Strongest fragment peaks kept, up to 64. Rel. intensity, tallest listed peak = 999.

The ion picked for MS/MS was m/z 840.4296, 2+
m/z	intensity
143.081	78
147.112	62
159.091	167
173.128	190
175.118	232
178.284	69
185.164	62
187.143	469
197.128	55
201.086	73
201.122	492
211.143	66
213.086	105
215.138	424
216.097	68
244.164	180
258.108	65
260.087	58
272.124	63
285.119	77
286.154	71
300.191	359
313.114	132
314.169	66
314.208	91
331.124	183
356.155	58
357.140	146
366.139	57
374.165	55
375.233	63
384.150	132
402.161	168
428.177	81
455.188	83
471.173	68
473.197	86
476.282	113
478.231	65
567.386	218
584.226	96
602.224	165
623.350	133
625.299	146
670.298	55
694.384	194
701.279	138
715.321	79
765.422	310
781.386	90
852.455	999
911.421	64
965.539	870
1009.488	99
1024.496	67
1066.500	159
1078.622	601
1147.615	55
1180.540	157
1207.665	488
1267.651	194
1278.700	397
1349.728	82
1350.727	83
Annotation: y8+ at 852.455 | y9+ at 965.539 | y10+ at 1078.622 | int(LS) at 201.122 | y11+ at 1207.665 | y12+ at 1278.700 | y7+ at 765.422 | y1+ at 175.118 | y6+ at 694.384 | int(LS-CO) at 173.128 | b4+ at 331.124 | b5+ at 402.161 | y5+ at 623.350 | b5-H2O+ at 384.150 | b4-H2O+ at 313.114 | y4+ at 476.282 | b7-H2O+ at 584.226 | b6+ at 473.197 | b6-H2O+ at 455.188 | y13+ 13C at 1350.727 | y13+ at 1349.728 | b8+ at 715.321 | int(AA) at 143.081 | int(AE) at 201.086 | b3+ at 216.097 | int(AEL) at 314.169 | int(DAA) at 258.108 | int(AAE) at 272.124 | y3+ at 375.233 | int(GSD) at 260.087 | a5+ at 374.165
Ranked matches:
#1 AGSDAAELLSAAFTTVR | strong, 90%
Neutral mass: 1678.845 Da; Residues the ladder does not order: A1-S3, T15-V16
Looks chimeric with: TIVWNGPMGVFEMAK (2+), giving y1+ at 147.112 | b2+ at 215.138 | b3+ at 314.208 | y4+ at 478.231 | y5+ at 625.299 | y7+ at 781.386 | y9+ at 1009.488 | y10+ at 1066.500 | y11+ at 1180.540

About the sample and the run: Peptides were produced with trypsin as the protease. Mass spectrometer used: Orbitrap Fusion Lumos.